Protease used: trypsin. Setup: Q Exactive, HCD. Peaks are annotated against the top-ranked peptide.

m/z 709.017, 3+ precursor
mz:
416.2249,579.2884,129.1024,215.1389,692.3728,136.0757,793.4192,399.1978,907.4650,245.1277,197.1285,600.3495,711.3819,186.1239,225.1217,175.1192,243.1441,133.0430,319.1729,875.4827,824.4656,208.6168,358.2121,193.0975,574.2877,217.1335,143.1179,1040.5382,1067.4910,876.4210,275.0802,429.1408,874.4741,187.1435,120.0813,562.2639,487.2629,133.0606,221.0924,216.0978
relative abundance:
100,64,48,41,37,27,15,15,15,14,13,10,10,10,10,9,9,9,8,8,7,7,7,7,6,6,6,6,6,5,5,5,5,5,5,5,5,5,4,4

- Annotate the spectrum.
  175.1192: y1+ +R | 319.1729: y3+ +GS | 416.2249: y4+ +P | 208.6168: y4++ | 579.2884: y5+ +Y | 692.3728: y6+ +L | 793.4192: y7+ +T | 907.4650: y8+ +N | 1067.4910: y9+ +C[Carbamidomethyl] | 245.1277: y2-NH3+ | 399.1978: y4-NH3+ | 562.2639: y5-NH3+ | 876.4210: y15-NH3++ | 225.1217: b2-H2O+ | 711.3819: b7-H2O+ | 824.4656: b8-H2O+ | 1040.5382: b10-H2O+ | 215.1389: a2+ | 186.1239: internal GK | 216.0978: internal NT | 243.1441: internal GGK | 275.0802: internal C[Carbamidomethyl]N | 358.2121: internal PFL | 574.2877: internal PFLTD | 120.0813: imm. F | 133.0430: imm. C(cam) | 136.0757: imm. Y

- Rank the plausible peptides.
  ELGGKPFLTDC[Carbamidomethyl]NTLYPGSR [0.99]

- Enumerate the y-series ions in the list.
  y1, y3, y4, y5, y6, y7, y8 and y9.

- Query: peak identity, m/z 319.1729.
  The peak at m/z 319.1729 is y3+: the last 3 residues (GSR), charge 1+.

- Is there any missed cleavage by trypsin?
  Missed sites: 0.